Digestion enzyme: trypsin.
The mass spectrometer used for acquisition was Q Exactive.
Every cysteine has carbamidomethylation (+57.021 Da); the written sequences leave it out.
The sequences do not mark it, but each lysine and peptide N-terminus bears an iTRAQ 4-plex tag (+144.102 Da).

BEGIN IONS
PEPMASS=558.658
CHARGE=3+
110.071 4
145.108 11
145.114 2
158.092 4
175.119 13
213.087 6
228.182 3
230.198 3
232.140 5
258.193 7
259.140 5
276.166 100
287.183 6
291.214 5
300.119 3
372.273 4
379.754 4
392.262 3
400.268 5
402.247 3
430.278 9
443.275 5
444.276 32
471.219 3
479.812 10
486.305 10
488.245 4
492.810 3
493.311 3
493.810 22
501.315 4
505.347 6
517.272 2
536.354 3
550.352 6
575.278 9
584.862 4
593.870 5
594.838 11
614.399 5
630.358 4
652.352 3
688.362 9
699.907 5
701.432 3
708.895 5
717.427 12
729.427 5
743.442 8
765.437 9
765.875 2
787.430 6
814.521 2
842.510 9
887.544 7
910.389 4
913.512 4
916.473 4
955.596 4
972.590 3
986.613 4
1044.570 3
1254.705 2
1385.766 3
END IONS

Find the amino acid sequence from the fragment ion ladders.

The precursor ion (m/z 558.658, charge 3+) has a neutral mass of 1672.952 Da.

The y ions, taken from the C-terminus, build up from water plus a proton (19.018):
y1 175.119: +156.101 = R
y2 276.166: +101.047 = T
y4 488.245: +212.079 = a mass that would fit D + P
y5 575.278: +87.033 = S
y6 688.362: +113.084 = L/I
y7 787.430: +99.068 = V
y8 916.473: +129.043 = E
The whole peptide (MH+) lies 757.49 above the last y ion, matching a gap that this step does not resolve

b series, read from the N-terminus, beginning at a proton (1.007):
b1 258.193: +257.186 = L/I with the terminal +144.10
b3 486.305: +228.112 = a mass that would fit D + L/I, or E + V, or M + P
b5 887.544: +401.239 = a mass that would fit E + K(+144.10)
b6 986.613: +99.069 = V

From b 486.305, y 916.473 and the neutral mass: 272.19 = K(+144.10)

These steps get as far as L[228.112 Da]KEVLS[212.079 Da]TR, leaving the gaps open. L is written for L/I.

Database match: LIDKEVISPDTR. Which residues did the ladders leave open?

Gap 228.112 -> ID (228.111)
Gap 212.079 -> PD (212.080)
Its calculated mass is 1672.960 Da, and the precursor gives 1672.952.

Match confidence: very high, 99%
Ion assignments:
  276.166 y(2)
  444.276 b(5)++
  493.810 b(6)++
  175.119 y(1)
  594.838 y(9)++
  145.108 whole tag
  486.305 b(3)
  575.278 y(5)
  688.362 y(6)
  887.544 b(5)
  258.193 b(1)
  550.352 b(7)++
  213.087 int. PD
  787.430 y(7)
  259.140 y(2)-NH3
  593.870 b(8)++
  614.399 int. KEVI
  699.907 b(10)++
  708.895 y(11)++
  916.473 y(8)
  986.613 b(6)
  158.092 y(1)-NH3
  488.245 y(4)
  501.315 int. IDK
  630.358 int. IDKE
  379.754 b(4)++
  584.862 b(8)-H2O++
  652.352 y(10)++
  471.219 y(4)-NH3
  402.247 int. KE
  230.198 a(1)
  300.119 int. SPD
  517.272 int. DKE